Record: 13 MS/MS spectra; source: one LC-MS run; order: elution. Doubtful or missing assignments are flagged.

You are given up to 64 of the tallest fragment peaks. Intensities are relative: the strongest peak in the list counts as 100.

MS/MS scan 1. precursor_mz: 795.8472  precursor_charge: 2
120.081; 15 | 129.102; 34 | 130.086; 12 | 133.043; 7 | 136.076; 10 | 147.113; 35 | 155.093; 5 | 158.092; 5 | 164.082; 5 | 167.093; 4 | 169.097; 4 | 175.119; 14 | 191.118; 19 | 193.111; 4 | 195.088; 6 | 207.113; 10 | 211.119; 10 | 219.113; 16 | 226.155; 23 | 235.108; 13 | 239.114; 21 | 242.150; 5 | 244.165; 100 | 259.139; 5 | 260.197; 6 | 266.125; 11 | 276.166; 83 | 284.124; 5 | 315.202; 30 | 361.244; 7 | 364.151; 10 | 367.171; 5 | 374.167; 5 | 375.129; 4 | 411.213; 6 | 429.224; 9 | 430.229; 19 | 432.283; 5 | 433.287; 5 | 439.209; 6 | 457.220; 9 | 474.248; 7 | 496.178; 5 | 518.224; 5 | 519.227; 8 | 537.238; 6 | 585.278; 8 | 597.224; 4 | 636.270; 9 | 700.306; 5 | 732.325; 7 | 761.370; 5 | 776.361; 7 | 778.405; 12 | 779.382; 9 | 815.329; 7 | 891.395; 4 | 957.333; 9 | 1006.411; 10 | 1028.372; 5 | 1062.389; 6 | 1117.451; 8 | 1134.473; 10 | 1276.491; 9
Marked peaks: [(147.11, "y1"), (244.17, "y2"), (315.20, "y3"), (430.23, "y4"), (776.36, "y7"), (891.40, "y8"), (1006.41, "y9"), (1134.47, "y10"), (636.27, "y11++"), (219.11, "b2"), (457.22, "b4"), (585.28, "b5"), (700.31, "b6"), (815.33, "b7"), (1062.39, "b9"), (1276.49, "b11"), (129.10, "y1-H2O"), (130.09, "y1-NH3"), (226.16, "y2-H2O"), (1117.45, "y10-NH3"), (439.21, "b4-H2O"), (191.12, "a2"), (429.22, "a4"), (169.10, "int AP"), (211.12, "int TH-CO"), (239.11, "int TH"), (266.13, "int HQ"), (284.12, "int DAP"), (367.17, "int THQ"), (496.18, "int HQDD"), (120.08, "imm. F"), (133.04, "imm. C(cam)")]
Putative IDs:
1. AFTHQDDSC[+57.0215]VDAPK | 0.99
Matched intensity: 62%
From protein: Uncharacterized protein (TDE_0537, Q73QA6)
Location: 174-187

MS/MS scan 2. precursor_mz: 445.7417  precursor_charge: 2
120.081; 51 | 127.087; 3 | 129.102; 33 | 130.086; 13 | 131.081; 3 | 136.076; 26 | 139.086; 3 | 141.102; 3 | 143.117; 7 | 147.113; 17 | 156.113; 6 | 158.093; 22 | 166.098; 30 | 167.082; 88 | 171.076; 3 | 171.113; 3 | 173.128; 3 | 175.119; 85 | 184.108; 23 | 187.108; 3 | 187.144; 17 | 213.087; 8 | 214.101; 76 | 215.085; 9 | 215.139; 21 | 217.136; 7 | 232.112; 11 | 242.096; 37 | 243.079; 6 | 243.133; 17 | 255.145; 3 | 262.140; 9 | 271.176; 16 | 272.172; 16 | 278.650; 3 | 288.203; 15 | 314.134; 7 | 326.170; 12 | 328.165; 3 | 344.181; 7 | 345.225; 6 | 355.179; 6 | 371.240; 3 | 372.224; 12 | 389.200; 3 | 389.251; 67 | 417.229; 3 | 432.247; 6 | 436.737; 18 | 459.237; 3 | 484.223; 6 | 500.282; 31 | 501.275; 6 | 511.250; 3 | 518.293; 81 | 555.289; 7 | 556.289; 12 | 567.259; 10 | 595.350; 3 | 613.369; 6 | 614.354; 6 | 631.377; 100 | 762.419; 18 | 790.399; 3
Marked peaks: [(175.12, "y1"), (288.20, "y2"), (389.25, "y3"), (518.29, "y4"), (631.38, "y5"), (762.42, "y6"), (158.09, "y1-NH3"), (271.18, "y2-NH3"), (371.24, "y3-H2O"), (372.22, "y3-NH3"), (500.28, "y4-H2O"), (613.37, "y5-H2O"), (614.35, "y5-NH3"), (242.10, "b2-H2O"), (243.08, "b2-NH3"), (355.18, "b3-H2O"), (484.22, "b4-H2O"), (232.11, "a2"), (436.74, "p-H2O++"), (187.14, "int TL-CO"), (215.14, "int TL"), (243.13, "int LE"), (326.17, "int LET-H2O"), (344.18, "int LET")]
Putative IDs:
1. QMLETLR | 0.99
Matched intensity: 54%

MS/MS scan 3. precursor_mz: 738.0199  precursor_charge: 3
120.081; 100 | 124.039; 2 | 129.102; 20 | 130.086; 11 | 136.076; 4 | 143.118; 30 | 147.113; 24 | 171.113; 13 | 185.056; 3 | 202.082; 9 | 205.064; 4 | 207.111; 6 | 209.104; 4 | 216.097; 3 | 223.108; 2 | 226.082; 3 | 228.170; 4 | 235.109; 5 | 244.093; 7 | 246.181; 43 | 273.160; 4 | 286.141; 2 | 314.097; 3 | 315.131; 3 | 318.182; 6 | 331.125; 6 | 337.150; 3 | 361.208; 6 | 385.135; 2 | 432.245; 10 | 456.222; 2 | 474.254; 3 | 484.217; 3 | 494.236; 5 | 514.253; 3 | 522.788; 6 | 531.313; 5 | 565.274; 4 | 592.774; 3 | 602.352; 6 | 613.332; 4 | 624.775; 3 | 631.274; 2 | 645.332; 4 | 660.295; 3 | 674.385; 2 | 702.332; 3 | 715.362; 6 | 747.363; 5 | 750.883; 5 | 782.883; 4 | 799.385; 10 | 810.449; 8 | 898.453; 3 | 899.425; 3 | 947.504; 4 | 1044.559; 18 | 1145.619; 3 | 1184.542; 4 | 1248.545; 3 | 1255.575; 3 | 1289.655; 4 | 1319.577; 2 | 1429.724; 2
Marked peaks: [(147.11, "y1"), (246.18, "y2"), (361.21, "y3"), (432.25, "y4"), (531.31, "y5"), (602.35, "y6"), (810.45, "y8"), (947.50, "y9"), (474.25, "y9++"), (1044.56, "y10"), (522.79, "y10++"), (1145.62, "y11"), (1289.66, "y13"), (645.33, "y13++"), (747.36, "y15++"), (782.88, "y16++"), (171.11, "b2"), (318.18, "b3"), (129.10, "y1-H2O"), (130.09, "y1-NH3"), (228.17, "y2-H2O"), (1429.72, "y15-CH4SO"), (715.36, "y15-CH4SO++"), (750.88, "y16-CH4SO++"), (631.27, "b6-NH3"), (143.12, "a2"), (202.08, "int SN"), (205.06, "int GM[+15.9949]"), (207.11, "int FS-CO"), (209.10, "int HA"), (216.10, "int NE-CO"), (226.08, "int NE-H2O"), (235.11, "int FS"), (244.09, "int NE"), (286.14, "int STP"), (315.13, "int NEA"), (331.13, "int SNE"), (514.25, "int PHAHA"), (120.08, "imm. F")]
Putative IDs:
1. GLFSNEAGM[+15.9949]GSTPHAHAVADVK | 0.99
Matched intensity: 83%
From protein: Amino acid carrier family protein (TDE_1259, Q73N96)
Location: 287-308

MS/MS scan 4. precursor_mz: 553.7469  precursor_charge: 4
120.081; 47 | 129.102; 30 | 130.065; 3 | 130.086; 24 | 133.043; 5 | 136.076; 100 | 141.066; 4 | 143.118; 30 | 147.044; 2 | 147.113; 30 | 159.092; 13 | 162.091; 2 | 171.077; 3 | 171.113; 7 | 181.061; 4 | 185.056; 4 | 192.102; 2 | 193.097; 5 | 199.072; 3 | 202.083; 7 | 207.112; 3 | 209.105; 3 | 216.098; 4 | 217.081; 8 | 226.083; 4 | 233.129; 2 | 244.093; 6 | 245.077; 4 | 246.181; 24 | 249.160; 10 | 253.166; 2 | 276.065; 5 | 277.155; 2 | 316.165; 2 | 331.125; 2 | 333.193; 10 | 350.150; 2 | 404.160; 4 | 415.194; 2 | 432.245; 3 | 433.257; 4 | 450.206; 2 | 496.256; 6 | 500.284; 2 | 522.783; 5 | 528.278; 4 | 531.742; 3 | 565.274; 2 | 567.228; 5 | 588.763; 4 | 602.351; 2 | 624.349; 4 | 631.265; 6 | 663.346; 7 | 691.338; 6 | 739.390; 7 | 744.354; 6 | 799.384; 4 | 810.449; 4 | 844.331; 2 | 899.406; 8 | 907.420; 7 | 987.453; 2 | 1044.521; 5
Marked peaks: [(147.11, "y1"), (333.19, "y2"), (496.26, "y3"), (624.35, "y4"), (739.39, "y5"), (899.41, "y6"), (450.21, "y6++"), (531.74, "y7++"), (588.76, "y9++"), (277.16, "b2"), (433.26, "b3"), (691.34, "b5"), (907.42, "b7"), (129.10, "y1-H2O"), (130.09, "y1-NH3"), (316.17, "y2-NH3"), (249.16, "a2"), (663.35, "a5"), (199.07, "int TD-H2O"), (217.08, "int TD"), (226.08, "int EGG-H2O"), (244.09, "int EGG"), (245.08, "int DE"), (276.07, "int C[+57.0215]D"), (350.15, "int YW"), (404.16, "int C[+57.0215]DK"), (415.19, "int REE"), (528.28, "int LREE"), (567.23, "int YC[+57.0215]DK"), (133.04, "imm. C(cam)"), (136.08, "imm. Y"), (159.09, "imm. W")]
Putative IDs:
1. YLREETDEGGYC[+57.0215]DKYWK | 0.99
Matched intensity: 62%
From protein: Surface antigen BspA, putative (TDE_2258, Q73KG0)
Location: 337-353

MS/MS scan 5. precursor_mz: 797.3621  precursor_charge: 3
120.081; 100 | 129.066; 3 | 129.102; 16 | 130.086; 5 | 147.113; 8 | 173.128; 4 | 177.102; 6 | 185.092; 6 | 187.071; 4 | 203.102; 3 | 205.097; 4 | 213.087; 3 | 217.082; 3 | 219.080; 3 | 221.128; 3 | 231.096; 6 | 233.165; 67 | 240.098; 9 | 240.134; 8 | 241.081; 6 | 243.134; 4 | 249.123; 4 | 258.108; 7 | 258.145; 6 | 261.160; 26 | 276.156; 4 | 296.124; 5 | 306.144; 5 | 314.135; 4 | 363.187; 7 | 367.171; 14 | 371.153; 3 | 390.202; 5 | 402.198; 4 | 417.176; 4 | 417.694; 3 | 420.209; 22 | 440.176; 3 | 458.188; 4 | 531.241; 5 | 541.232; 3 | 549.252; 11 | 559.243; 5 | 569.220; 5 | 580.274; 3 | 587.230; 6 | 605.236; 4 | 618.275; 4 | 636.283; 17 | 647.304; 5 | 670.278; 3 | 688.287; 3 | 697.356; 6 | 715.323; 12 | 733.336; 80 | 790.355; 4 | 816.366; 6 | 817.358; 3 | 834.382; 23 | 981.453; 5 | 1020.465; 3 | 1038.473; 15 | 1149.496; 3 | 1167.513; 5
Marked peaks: [(147.11, "y1"), (276.16, "y2"), (363.19, "y3"), (420.21, "y4"), (549.25, "y5"), (636.28, "y6"), (733.34, "y7"), (367.17, "y7++"), (834.38, "y8"), (417.69, "y8++"), (981.45, "y9"), (1038.47, "y10"), (1167.51, "y11"), (261.16, "b2"), (390.20, "b3"), (647.30, "b5"), (129.10, "y1-H2O"), (130.09, "y1-NH3"), (258.15, "y2-H2O"), (402.20, "y4-H2O"), (531.24, "y5-H2O"), (618.28, "y6-H2O"), (715.32, "y7-H2O"), (816.37, "y8-H2O"), (817.36, "y8-NH3"), (1020.47, "y10-H2O"), (1149.50, "y11-H2O"), (233.17, "a2"), (177.10, "int GF-CO"), (185.09, "int PS"), (187.07, "int EG"), (203.10, "int TE-CO"), (205.10, "int GF"), (213.09, "int TE-H2O"), (217.08, "int SE"), (219.08, "int M[+15.9949]A"), (221.13, "int FT-CO"), (231.10, "int TE"), (240.10, "int EQ-H2O"), (243.13, "int LE"), (249.12, "int FT"), (258.11, "int EQ"), (296.12, "int PSE-H2O"), (306.14, "int GFT"), (314.14, "int PSE"), (371.15, "int PSEG"), (458.19, "int PSEGS"), (587.23, "int PSEGSE"), (120.08, "imm. F")]
Putative IDs:
1. FLEQEKM[+15.9949]ATEEGFTPSEGSEK | 0.99
Matched intensity: 90%
From protein: Flagellar filament outer layer protein (flaA, Q73M00)
Location: 326-346

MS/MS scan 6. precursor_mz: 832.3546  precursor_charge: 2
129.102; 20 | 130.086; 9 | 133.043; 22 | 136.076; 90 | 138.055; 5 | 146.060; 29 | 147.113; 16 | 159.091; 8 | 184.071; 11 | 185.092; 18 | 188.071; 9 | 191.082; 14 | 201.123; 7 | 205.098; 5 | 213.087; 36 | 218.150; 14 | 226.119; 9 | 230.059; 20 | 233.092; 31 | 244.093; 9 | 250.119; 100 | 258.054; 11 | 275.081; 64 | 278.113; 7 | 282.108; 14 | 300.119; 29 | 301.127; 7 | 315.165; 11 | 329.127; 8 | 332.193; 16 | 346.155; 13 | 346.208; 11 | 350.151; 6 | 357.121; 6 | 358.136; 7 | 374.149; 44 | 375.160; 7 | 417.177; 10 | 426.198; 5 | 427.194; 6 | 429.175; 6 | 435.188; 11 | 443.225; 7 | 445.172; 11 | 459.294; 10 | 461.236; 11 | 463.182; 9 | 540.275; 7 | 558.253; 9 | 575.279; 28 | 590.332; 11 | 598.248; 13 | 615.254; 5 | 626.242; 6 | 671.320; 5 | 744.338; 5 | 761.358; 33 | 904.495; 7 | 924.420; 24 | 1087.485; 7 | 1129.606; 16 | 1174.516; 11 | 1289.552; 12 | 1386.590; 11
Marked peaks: [(147.11, "y1"), (218.15, "y2"), (332.19, "y3"), (461.24, "y4"), (575.28, "y5"), (761.36, "y6"), (924.42, "y7"), (1087.49, "y8"), (1174.52, "y9"), (1289.55, "y10"), (1386.59, "y11"), (278.11, "b2"), (129.10, "y1-H2O"), (130.09, "y1-NH3"), (201.12, "y2-NH3"), (315.17, "y3-NH3"), (443.23, "y4-H2O"), (558.25, "y5-NH3"), (744.34, "y6-NH3"), (358.14, "b3-NH3"), (250.12, "a2"), (185.09, "int PD-CO"), (213.09, "int PD"), (244.09, "int NE"), (282.11, "int PDS-H2O"), (300.12, "int PDS"), (301.13, "int WN"), (350.15, "int YW"), (429.18, "int NENA"), (463.18, "int YPDS"), (626.24, "int PDSYY"), (136.08, "imm. Y"), (159.09, "imm. W")]
Putative IDs:
1. NYPDSYYWNENAK | 0.99
Matched intensity: 58%
From protein: Pyridoxal phosphate homeostasis protein (TDE_2315, Q73KA4)
Location: 260-272

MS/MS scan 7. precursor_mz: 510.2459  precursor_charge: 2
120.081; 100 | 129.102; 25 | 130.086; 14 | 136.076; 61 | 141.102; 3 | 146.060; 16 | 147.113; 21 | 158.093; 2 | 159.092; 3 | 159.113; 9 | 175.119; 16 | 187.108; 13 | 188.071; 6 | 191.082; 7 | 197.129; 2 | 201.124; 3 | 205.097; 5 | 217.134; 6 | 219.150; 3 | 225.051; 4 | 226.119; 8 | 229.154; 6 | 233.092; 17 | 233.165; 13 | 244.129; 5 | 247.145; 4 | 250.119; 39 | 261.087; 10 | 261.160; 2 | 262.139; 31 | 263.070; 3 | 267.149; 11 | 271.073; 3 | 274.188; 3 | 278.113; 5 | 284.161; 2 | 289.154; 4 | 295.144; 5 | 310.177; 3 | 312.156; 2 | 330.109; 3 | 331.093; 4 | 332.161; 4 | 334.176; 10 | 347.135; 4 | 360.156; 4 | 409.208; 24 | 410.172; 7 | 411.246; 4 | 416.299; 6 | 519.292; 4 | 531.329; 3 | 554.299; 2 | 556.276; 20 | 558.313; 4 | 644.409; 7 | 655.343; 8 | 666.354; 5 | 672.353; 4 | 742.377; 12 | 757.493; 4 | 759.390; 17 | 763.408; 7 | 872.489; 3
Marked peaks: [(147.11, "y1"), (262.14, "y2"), (409.21, "y3"), (556.28, "y4"), (655.34, "y5"), (742.38, "y6"), (278.11, "b2"), (129.10, "y1-H2O"), (130.09, "y1-NH3"), (244.13, "y2-H2O"), (261.09, "b2-NH3"), (347.14, "b3-H2O"), (250.12, "a2"), (159.11, "int SV-CO"), (187.11, "int SV"), (219.15, "int VF-CO"), (247.15, "int VF"), (267.15, "int FF-CO"), (295.14, "int FF"), (334.18, "int SVF"), (410.17, "int FFD"), (120.08, "imm. F"), (136.08, "imm. Y")]
Putative IDs:
1. NYSVFFDK | 0.99
Matched intensity: 66%
From protein: Lipoprotein (TDE_0048, Q73RN7)
Location: 129-136

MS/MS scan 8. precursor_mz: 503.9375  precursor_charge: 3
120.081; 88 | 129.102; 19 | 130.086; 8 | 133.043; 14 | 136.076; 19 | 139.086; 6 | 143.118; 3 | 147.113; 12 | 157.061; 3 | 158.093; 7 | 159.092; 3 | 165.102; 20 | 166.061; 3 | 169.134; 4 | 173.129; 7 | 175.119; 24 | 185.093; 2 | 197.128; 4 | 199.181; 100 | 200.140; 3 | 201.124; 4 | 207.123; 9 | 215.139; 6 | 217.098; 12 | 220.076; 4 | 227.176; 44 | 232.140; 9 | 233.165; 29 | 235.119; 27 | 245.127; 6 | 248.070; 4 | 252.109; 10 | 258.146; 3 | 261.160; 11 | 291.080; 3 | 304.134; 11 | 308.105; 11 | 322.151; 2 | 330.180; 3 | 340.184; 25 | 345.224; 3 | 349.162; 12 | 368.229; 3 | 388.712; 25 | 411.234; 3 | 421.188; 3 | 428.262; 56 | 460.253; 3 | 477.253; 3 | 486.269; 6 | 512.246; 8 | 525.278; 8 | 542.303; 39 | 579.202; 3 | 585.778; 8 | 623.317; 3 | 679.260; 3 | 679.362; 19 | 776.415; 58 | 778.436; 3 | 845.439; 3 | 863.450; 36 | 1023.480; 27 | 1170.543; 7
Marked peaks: [(175.12, "y1"), (232.14, "y2"), (428.26, "y4"), (542.30, "y5"), (679.36, "y6"), (340.18, "y6++"), (776.42, "y7"), (388.71, "y7++"), (863.45, "y8"), (1023.48, "y9"), (512.25, "y9++"), (1170.54, "y10"), (585.78, "y10++"), (227.18, "b2"), (158.09, "y1-NH3"), (411.23, "y4-NH3"), (525.28, "y5-NH3"), (845.44, "y8-H2O"), (199.18, "a2"), (169.13, "int PV-CO"), (185.09, "int SP"), (197.13, "int PV"), (207.12, "int PH-CO"), (220.08, "int C[+57.0215]S-CO"), (233.17, "int IF-CO"), (235.12, "int PH"), (248.07, "int C[+57.0215]S"), (252.11, "int HN"), (261.16, "int IF"), (308.11, "int FC[+57.0215]"), (322.15, "int SPH"), (349.16, "int PHN"), (421.19, "int IFC[+57.0215]"), (120.08, "imm. F"), (133.04, "imm. C(cam)")]
Putative IDs:
1. LLIFC[+57.0215]SPHNPVGR | 0.99
Matched intensity: 80%
From protein: cysteine-S-conjugate beta-lyase (TDE_2410, Q73JK8)
Location: 174-186

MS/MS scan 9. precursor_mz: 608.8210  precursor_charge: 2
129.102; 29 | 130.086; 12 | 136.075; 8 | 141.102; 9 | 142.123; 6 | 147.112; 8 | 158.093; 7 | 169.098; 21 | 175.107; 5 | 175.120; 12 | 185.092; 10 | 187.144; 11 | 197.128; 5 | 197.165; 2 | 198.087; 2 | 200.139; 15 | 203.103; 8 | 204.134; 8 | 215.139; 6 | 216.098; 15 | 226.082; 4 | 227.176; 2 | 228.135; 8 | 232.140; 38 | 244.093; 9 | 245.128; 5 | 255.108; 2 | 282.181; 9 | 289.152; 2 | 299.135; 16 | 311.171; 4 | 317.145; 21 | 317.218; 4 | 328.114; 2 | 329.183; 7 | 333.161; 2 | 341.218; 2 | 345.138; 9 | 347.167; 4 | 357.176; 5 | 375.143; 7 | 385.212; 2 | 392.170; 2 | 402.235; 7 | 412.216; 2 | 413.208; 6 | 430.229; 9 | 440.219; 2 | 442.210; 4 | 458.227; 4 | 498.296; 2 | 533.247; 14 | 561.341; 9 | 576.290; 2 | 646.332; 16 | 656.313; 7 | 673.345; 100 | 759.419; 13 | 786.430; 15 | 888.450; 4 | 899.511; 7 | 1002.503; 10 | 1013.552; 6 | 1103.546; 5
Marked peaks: [(175.12, "y1"), (232.14, "y2"), (347.17, "y3"), (533.25, "y4"), (646.33, "y5"), (759.42, "y6"), (888.45, "y7"), (1002.50, "y8"), (1103.55, "y9"), (215.14, "b2"), (329.18, "b3"), (458.23, "b4"), (158.09, "y1-NH3"), (197.13, "b2-H2O"), (311.17, "b3-H2O"), (440.22, "b4-H2O"), (187.14, "a2"), (430.23, "a4"), (345.14, "int TNE"), (357.18, "int NEL")]
Putative IDs:
1. ITNELIWDGR | 0.99
Matched intensity: 30%
From protein: OmpA family protein (TDE_2028, Q73L37)
Location: 1159-1168

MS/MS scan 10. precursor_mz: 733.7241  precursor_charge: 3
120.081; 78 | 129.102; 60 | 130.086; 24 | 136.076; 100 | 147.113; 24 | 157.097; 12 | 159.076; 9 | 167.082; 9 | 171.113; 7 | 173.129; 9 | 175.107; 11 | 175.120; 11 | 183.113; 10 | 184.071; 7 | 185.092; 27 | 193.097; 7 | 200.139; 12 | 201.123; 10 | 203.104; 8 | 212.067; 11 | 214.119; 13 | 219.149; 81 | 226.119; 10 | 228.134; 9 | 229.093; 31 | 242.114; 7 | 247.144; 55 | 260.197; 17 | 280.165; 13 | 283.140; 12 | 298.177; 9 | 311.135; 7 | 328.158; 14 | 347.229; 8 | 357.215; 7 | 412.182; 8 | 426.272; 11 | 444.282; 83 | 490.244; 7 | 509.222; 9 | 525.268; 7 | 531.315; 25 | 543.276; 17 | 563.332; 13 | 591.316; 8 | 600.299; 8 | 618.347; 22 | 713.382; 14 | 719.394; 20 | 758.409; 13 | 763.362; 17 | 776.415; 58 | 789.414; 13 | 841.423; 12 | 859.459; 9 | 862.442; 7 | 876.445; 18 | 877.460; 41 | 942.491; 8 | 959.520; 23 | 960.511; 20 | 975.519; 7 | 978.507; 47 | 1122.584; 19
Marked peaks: [(147.11, "y1"), (260.20, "y2"), (347.23, "y3"), (444.28, "y4"), (531.32, "y5"), (618.35, "y6"), (719.39, "y7"), (776.42, "y8"), (877.46, "y9"), (978.51, "y10"), (247.14, "b2"), (789.41, "b7"), (959.52, "b9"), (1122.58, "b10"), (129.10, "y1-H2O"), (130.09, "y1-NH3"), (426.27, "y4-H2O"), (758.41, "y8-H2O"), (859.46, "y9-H2O"), (942.49, "b9-NH3"), (219.15, "a2"), (157.10, "int SP-CO"), (159.08, "int TG"), (167.08, "int SP-H2O"), (171.11, "int LG"), (173.13, "int VT-CO"), (175.11, "int TT-CO"), (183.11, "int VT-H2O"), (185.09, "int SP"), (201.12, "int VT"), (203.10, "int TT"), (280.17, "int PSL-H2O"), (298.18, "int PSL"), (120.08, "imm. F"), (136.08, "imm. Y")]
Putative IDs:
1. VFLGDKEIGYVTTGTSSPSLK | 0.99
Matched intensity: 75%
From protein: aminomethyltransferase (gcvT, Q73M82)
Location: 296-316

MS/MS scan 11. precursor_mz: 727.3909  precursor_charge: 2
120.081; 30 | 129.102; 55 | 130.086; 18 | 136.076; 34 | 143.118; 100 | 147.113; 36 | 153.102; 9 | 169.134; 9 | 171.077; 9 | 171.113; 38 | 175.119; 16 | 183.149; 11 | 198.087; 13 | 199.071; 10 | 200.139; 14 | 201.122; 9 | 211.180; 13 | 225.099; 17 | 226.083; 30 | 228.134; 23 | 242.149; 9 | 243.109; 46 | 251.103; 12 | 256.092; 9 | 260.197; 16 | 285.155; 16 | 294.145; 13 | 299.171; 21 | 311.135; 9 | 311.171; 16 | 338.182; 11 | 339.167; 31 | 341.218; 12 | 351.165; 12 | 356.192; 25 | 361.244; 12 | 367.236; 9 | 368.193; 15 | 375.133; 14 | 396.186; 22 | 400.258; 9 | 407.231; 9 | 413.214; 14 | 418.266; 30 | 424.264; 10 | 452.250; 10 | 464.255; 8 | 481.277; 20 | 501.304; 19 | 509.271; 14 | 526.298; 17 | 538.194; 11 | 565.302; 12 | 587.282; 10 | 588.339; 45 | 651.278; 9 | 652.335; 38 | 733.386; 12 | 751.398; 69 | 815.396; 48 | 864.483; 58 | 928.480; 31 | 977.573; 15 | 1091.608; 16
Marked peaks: [(147.11, "y1"), (260.20, "y2"), (361.24, "y3"), (418.27, "y4"), (565.30, "y5"), (652.34, "y6"), (815.40, "y7"), (928.48, "y8"), (171.11, "b2"), (299.17, "b3"), (413.21, "b4"), (526.30, "b5"), (129.10, "y1-H2O"), (130.09, "y1-NH3"), (400.26, "y4-H2O"), (501.30, "y5-CH4SO"), (588.34, "y6-CH4SO"), (751.40, "y7-CH4SO"), (864.48, "y8-CH4SO"), (977.57, "y9-CH4SO"), (1091.61, "y10-CH4SO"), (153.10, "b2-H2O"), (396.19, "b4-NH3"), (509.27, "b5-NH3"), (143.12, "a2"), (341.22, "int NLL"), (356.19, "int IQN"), (136.08, "imm. Y")]
Putative IDs:
1. GIQNLLYSM[+15.9949]GTIK | 0.99
Matched intensity: 61%
From protein: HD domain protein (TDE_2279, Q73KD9)
Location: 308-320

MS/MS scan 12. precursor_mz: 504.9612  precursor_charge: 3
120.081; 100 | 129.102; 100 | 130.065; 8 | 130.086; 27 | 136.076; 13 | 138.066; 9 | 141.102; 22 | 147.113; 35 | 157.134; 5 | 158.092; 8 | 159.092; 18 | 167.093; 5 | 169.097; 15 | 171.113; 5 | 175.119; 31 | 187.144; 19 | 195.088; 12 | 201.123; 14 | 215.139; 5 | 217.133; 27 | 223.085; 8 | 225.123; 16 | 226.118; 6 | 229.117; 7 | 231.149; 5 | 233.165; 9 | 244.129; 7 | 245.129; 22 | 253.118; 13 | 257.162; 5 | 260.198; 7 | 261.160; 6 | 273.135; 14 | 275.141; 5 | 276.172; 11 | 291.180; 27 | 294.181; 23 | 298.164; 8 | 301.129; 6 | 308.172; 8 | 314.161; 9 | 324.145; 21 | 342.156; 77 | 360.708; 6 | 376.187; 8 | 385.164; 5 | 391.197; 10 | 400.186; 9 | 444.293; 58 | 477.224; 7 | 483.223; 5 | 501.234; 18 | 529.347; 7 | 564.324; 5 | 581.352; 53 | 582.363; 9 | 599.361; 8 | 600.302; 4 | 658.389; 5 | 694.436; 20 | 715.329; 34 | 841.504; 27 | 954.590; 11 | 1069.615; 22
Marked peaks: [(175.12, "y1"), (444.29, "y4"), (581.35, "y5"), (291.18, "y5++"), (694.44, "y6"), (841.50, "y7"), (954.59, "y8"), (1069.62, "y9"), (599.36, "y10++"), (169.10, "b2"), (158.09, "y1-NH3"), (257.16, "y2-NH3"), (564.32, "y5-NH3"), (141.10, "a2"), (308.17, "int IHG"), (376.19, "int DIF"), (391.20, "int FKD"), (120.08, "imm. F")]
Putative IDs:
1. APFKDIFIHGLVR | 0.99
Matched intensity: 39%
From protein: Valine--tRNA ligase (valS, Q73MZ2)
Location: 524-536

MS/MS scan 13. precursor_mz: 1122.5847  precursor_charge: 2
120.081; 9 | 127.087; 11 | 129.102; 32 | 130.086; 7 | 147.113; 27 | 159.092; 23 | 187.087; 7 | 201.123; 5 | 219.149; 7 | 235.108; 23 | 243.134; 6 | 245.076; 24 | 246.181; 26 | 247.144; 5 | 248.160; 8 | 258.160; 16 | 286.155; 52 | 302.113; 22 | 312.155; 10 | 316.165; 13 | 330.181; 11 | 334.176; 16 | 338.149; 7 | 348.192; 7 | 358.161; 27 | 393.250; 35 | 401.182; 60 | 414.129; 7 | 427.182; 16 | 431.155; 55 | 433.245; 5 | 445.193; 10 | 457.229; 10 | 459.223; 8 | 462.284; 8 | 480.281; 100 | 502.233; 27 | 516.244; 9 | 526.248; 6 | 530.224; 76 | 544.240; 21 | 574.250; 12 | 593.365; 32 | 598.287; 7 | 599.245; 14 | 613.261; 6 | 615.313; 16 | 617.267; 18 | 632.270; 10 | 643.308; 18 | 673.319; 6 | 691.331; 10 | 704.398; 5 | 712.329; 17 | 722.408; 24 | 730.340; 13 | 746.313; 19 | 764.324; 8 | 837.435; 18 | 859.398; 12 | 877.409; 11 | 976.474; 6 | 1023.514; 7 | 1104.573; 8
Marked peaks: [(147.11, "y1"), (248.16, "y2"), (462.28, "y4"), (691.33, "b7"), (129.10, "y1-H2O"), (130.09, "y1-NH3"), (673.32, "b7-H2O"), (120.08, "imm. F")]
Putative IDs:
1. SGKPTYGISTGFGELSTVTITK | 0.60

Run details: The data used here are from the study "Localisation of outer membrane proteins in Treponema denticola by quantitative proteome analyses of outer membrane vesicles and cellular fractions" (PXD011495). The sample was taken from Treponema denticola ATCC 35405. Sample details: strain: ATCC 35405. Protein cleavage by trypsin. Analysis was carried out on Q Exactive.